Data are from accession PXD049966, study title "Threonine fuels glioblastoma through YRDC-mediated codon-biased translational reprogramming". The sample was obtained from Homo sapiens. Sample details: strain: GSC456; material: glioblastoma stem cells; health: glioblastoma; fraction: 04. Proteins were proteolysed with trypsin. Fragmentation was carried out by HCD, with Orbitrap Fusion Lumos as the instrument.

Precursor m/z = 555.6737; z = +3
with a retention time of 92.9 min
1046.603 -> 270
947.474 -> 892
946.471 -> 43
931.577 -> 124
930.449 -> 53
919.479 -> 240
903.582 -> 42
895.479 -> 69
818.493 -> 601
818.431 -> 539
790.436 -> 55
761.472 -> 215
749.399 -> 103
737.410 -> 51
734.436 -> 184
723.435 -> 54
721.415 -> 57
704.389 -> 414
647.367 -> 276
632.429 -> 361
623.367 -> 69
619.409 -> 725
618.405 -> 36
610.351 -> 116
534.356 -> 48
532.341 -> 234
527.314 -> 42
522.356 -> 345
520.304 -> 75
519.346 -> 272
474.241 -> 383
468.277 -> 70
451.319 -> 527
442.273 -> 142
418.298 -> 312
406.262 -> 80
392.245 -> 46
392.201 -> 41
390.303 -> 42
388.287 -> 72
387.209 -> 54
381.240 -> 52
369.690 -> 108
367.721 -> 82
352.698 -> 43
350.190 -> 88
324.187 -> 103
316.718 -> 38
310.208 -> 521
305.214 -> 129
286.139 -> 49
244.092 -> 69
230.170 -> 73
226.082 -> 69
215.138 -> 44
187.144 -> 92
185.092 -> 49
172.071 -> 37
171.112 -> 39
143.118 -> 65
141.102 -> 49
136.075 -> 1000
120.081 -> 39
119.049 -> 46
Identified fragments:
mz,ion
286.14,int GID
305.21,intact tag
310.21,y_3^2
367.72,y_4^2
406.26,b_1
451.32,y_1
519.35,b_2
522.36,y_2
619.41,y_3
632.43,b_3
734.44,y_4
761.47,b_4
818.49,b_5
903.58,a_6
931.58,b_6
1046.60,b_7
Candidate: [TMTpro]-TILEGIDPAK[TMTpro] (prob. 0.99)
Modified residues: a TMTpro tag on the N-terminus and a TMTpro tag on K10; Elemental formula: C63[13C]14H131N13[15N]4O22; Mass error: -0.8 ppm; Matched intensity: 40%; Cleavages seen: 9 of 9; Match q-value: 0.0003; Residues whose order the peaks leave open: none